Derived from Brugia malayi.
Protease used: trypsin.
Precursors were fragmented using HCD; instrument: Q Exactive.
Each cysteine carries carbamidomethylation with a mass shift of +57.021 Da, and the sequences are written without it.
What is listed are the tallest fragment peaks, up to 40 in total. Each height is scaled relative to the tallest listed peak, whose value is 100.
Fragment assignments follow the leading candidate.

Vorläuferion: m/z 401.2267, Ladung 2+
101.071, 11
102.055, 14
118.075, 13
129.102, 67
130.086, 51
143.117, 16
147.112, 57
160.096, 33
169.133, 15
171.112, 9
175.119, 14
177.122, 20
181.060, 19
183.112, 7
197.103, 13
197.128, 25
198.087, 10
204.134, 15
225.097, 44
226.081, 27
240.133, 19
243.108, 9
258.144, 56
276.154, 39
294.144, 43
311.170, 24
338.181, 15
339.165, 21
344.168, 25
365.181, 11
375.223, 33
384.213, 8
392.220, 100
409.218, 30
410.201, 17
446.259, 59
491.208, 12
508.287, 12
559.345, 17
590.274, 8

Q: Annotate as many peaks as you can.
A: y1 147.112 | y2 276.154 | y3 375.223 | y4 446.259 | y5 559.345 | b2 243.108 | y1-H2O 129.102 | y1-NH3 130.086 | y2-H2O 258.144 | b2-H2O 225.097 | b2-NH3 226.081 | b3-H2O 338.181 | b3-NH3 339.165 | b4-H2O 409.218 | b4-NH3 410.201 | b5-H2O 508.287 | a1 101.071 | parent-H2O^2 392.220 | internal AV-CO 143.117 | internal AV 171.112 | imm. E 102.055

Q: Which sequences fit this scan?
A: QNIAVEK
Estimated confidence: high

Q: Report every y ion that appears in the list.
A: y1, y2, y3, y4 and y5.

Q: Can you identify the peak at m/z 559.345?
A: m/z 559.345 = y5; the last 5 residues (IAVEK), charge 1+.

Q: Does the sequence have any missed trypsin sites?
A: The peptide contains none.